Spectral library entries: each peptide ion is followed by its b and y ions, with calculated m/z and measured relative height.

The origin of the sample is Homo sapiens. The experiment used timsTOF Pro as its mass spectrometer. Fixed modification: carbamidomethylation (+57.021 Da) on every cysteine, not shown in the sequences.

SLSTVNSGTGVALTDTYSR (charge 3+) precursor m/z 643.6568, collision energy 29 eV
  541.777 (63) = y10^2
  592.301 (38) = y11^2
  620.812 (91) = y12^2
  742.337 (30) = y6
  847.416 (33) = b9
  864.924 (100) = y17^2
  921.466 (19) = y18^2
  1082.548 (21) = y10
  1183.595 (32) = y11

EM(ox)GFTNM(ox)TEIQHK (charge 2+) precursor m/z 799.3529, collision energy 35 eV
  334.107 (76) = b3
  412.230 (88) = y3
  525.314 (91) = y4
  654.357 (98) = y5
  696.266 (100) = b6
  902.440 (37) = y7
  1016.483 (73) = y8
  1073.391 (9) = b9
  1117.531 (71) = y9
  1321.620 (82) = y11

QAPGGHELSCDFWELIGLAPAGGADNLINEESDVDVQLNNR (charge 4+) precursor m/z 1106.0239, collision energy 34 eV
  403.205 (41) = y3
  516.289 (100) = y4
  644.347 (30) = y5
  743.416 (38) = y6
  822.895 (40) = y14^2
  858.443 (26) = y7
  864.378 (46) = b15^2
  949.431 (31) = b17^2
  1005.973 (50) = b18^2
  1041.491 (62) = b19^2
  1072.538 (10) = y9
  1090.017 (32) = b20^2
  1170.557 (30) = y22^2
  1262.617 (29) = y24^2
  1288.613 (37) = y11
  1291.128 (4) = y25^2

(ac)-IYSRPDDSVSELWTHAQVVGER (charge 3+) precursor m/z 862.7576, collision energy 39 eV
  406.197 (44) = b3
  445.206 (22) = b7^2
  687.378 (100) = y6
  756.384 (35) = y13^2
  774.378 (10) = b6
  906.947 (41) = y16^2
  950.447 (23) = b16^2
  1064.011 (45) = b18^2

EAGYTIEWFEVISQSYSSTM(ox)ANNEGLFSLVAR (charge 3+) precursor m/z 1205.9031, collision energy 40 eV
  246.156 (63) = y2
  345.224 (68) = y3
  421.172 (53) = b4
  458.309 (43) = y4
  522.219 (66) = b5
  545.341 (50) = y5
  553.304 (37) = y10^2
  635.304 (25) = b6
  692.409 (37) = y6
  719.361 (66) = y13^2
  764.346 (50) = b7
  813.401 (55) = y15^2
  856.917 (37) = y16^2
  862.515 (100) = y8
  938.449 (42) = y17^2
  981.965 (68) = y18^2
  991.557 (33) = y9
  1089.510 (84) = y20^2
  1105.600 (34) = y10
  1146.052 (62) = y21^2
  1219.643 (19) = y11
  1226.536 (51) = b10
  1325.605 (37) = b11
  1438.689 (27) = b12
  1653.780 (14) = b14

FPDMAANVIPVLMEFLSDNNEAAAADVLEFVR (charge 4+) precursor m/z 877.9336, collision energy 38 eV
  550.298 (60) = y4
  663.382 (63) = y5
  747.313 (100) = b7
  762.451 (30) = y6
  846.381 (56) = b8
  877.478 (88) = y7
  948.515 (74) = y8
  959.466 (73) = b9
  1019.552 (66) = y9
  1090.589 (57) = y10
  1161.626 (43) = y11
  1268.671 (43) = b12
  1275.631 (71) = y23^2

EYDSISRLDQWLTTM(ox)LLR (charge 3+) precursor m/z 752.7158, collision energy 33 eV
  408.140 (58) = b3
  495.172 (75) = b4
  604.283 (74) = b10^2
  649.370 (42) = y5
  750.418 (94) = y6
  824.946 (43) = y13^2
  863.502 (19) = y7
  881.488 (100) = y14^2
  925.004 (44) = y15^2
  982.517 (79) = y16^2
  1064.049 (43) = y17^2